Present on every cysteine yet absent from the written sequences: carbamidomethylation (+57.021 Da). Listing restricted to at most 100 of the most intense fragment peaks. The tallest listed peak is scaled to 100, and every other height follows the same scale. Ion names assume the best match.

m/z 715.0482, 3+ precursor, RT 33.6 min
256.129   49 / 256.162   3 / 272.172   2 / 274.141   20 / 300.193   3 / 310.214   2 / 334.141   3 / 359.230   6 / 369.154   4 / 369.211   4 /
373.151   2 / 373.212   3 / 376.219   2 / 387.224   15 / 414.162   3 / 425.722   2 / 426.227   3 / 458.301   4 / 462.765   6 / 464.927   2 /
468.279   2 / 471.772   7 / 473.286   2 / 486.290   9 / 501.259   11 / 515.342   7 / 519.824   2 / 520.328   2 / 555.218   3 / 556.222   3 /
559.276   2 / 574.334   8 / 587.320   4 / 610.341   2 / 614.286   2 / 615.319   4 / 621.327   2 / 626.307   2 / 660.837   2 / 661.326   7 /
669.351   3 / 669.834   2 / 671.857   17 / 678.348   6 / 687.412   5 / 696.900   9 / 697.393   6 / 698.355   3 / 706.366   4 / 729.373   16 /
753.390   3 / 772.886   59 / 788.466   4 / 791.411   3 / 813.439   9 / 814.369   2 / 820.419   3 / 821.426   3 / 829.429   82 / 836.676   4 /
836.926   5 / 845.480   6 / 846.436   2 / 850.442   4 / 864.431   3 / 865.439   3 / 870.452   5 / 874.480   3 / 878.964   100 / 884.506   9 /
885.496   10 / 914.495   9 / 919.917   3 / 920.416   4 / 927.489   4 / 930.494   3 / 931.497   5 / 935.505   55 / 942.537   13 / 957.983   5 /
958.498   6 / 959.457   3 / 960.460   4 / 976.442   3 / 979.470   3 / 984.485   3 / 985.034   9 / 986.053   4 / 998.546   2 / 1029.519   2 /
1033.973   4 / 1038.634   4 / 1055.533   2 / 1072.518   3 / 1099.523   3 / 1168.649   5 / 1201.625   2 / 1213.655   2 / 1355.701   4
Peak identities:
256.13	b3-H2O
274.14	b3
300.19	internal SVI
359.23	a4
369.21	b4-H2O
387.22	b4
468.28	b5-H2O
486.29	b5
501.26	y8++
515.34	y4
615.32	y10++
671.86	y11++
729.37	y12++
772.89	y13++
820.42	y14-H2O++
829.43	y14++
870.45	y15-NH3++
878.96	y15++
935.51	y16++
984.49	y8-NH3
1099.52	y9-NH3
Possible peptides:
- SSVIVLSDLLDENQDALRR | 0.99
PTMs: none; Theoretical neutral mass: 2142.1281 Da; Error: -2.5 ppm; Share of listed intensity explained: 60%; Cleavages seen: 9 of 18; Protein: DUF58 domain-containing protein (MXAN_6611, Q1CXZ4); Position in protein: 176-194; Protein's organism: Myxococcus xanthus; Stretches of unproven order: S1-V3, L10-D11, E12-D15, A16-R19
Likely co-fragmented peptide: QILSWYPSDNPGTLTNLAR, charge 3, m/z 716.04; its peaks: y4 473.29, y5 574.33, y6 687.41, y7 788.47, b6 791.41, y8 845.48, y9 942.54, y13 1355.70

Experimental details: The material is from Myxococcus xanthus DK 1622. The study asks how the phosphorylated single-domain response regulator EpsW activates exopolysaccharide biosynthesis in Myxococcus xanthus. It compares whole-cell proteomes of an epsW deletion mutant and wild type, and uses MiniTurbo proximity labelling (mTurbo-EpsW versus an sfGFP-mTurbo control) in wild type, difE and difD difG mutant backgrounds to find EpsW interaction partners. Sample conditions: strain: DK1622 background; material: cells. Digestion was done with trypsin. Fragmentation was carried out by HCD, with Orbitrap Exploris 480 as the instrument.